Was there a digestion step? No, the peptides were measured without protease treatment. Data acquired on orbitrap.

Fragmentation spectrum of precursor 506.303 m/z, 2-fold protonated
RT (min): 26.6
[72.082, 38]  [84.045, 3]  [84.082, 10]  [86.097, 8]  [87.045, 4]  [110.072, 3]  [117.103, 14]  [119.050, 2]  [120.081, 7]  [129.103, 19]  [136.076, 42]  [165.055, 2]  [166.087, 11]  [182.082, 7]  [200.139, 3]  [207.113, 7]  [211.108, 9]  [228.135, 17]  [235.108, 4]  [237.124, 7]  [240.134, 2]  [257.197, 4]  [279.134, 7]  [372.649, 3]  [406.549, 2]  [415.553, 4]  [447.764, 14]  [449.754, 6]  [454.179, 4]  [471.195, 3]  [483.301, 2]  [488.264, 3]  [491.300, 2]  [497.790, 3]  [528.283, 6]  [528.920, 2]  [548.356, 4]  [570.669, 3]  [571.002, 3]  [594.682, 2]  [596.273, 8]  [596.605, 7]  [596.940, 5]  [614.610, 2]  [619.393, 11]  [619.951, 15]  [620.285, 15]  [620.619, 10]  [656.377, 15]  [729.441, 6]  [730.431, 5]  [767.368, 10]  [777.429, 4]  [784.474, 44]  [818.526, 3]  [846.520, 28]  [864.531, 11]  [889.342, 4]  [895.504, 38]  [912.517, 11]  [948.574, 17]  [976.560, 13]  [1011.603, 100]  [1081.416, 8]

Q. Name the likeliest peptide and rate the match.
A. VQKKKYAF 99%

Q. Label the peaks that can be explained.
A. 166.087 [y1]; 237.124 [y2]; 528.283 [y4]; 656.377 [y5]; 784.474 [y6]; 228.135 [b2]; 846.520 [b7]; 895.504 [y7-NH3]; 211.108 [b2-NH3]; 200.139 [a2]; 818.526 [a7]; 497.790 [p-NH3++]; 1011.603 [p]; 207.113 [internal-YA-CO]; 235.108 [internal-YA]; 257.197 [internal-KK]; 491.300 [internal-KKYA]; 548.356 [internal-KKKY]; 72.082 [imm(V)]; 84.045 [imm(Q-NH3)]; 84.082 [imm(K-NH3)]; 120.081 [imm(F)]; 136.076 [imm(Y)]

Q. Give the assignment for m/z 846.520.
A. m/z 846.520: b7, the first 7 residues (VQKKKYA), charge 1+.

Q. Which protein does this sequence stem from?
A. Mitotic checkpoint protein BUB3 (BUB3, O43684), residues 214 to 221.

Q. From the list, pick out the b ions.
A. b2 and b7.